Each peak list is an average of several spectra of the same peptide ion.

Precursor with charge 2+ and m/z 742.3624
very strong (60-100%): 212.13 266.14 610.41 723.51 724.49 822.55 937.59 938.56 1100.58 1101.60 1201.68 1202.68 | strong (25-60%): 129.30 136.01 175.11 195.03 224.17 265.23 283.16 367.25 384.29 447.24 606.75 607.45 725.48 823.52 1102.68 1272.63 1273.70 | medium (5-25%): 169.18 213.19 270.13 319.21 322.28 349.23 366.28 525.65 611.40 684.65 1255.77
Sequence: NPATYDVLYQSGR
Confidence in the match: 0.99
Not ruled out: none found
Elemental formula: C65H98N18O22
Monoisotopic mass: 1482.7103 Da
Explained intensity: 72%
Ion assignments: {"y1": 175.11, "y3": 319.21, "y4": 447.24, "y5": 610.41, "y6": 723.51, "y7": 822.55, "y8": 937.59, "y9": 1100.58, "y10": 1201.68, "y11": 1272.63, "b2": 212.13, "b3": 283.16, "b4": 384.29, "y11-NH3": 1255.77, "b2-NH3": 195.03, "b3-H2O": 265.23, "b3-NH3": 266.14, "b4-H2O": 366.28, "b4-NH3": 367.25, "immonium Y": 136.01, "y5 isotope": 611.40, "y7 isotope": 823.52, "y8 isotope": 938.56, "y9 isotope": 1101.60, "y11 isotope": 1273.70}

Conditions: The material is from Zea mays. Frag. method: HCD. Fragments were measured at unit resolution, so match them within 0.5 m/z.